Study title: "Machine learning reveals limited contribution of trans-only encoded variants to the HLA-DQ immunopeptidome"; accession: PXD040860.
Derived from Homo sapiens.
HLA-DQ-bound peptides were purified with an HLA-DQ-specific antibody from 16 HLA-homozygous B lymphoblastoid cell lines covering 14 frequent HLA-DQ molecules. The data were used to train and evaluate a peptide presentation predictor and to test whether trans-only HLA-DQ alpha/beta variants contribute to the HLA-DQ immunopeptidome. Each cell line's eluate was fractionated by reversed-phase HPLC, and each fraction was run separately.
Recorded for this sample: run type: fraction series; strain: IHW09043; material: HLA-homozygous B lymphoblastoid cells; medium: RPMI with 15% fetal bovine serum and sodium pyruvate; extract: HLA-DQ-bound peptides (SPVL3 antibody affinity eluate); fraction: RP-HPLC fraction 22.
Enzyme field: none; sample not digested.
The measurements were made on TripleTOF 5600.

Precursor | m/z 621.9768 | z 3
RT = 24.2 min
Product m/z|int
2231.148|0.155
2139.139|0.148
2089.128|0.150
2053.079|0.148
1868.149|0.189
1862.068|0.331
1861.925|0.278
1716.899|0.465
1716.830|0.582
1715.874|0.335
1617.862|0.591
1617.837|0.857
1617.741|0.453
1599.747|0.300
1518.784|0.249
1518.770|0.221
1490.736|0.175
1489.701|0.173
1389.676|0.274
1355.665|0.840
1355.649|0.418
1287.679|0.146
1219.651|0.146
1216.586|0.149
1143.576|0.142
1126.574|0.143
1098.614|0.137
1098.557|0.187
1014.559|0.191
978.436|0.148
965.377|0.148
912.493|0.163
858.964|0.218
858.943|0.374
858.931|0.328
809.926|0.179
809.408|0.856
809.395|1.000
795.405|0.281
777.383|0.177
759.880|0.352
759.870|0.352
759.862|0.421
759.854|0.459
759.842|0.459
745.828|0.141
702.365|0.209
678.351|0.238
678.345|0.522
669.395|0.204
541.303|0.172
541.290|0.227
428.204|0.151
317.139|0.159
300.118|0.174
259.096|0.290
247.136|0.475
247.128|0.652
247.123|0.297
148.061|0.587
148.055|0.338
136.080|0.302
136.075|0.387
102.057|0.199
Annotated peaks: 148.061 y1, 247.128 y2, 300.118 b3, 541.303 b5, 669.395 b6, 912.493 b8, 1098.557 b10, 1355.665 b13, 678.345 b13^2+, 759.862 b14^2+, 809.395 b15^2+, 1716.830 b16, 858.931 b16^2+, 136.075 immonium Y
Putative peptide: DPSKIKWGDAGAEYVVE [99%]
Calculated monoisotopic mass: 1862.9050 Da
Mass error: +1.9 ppm
Explained intensity: 31%
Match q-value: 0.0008
Source protein: Glyceraldehyde-3-phosphate dehydrogenase (GAPDH, P04406)
Taxon: Homo sapiens
Precursor neutral mass: 1862.909 Da
Order not fixed by the main ion series: D1-S3, K4-I5, W7-G8, D9-A10, G11-E13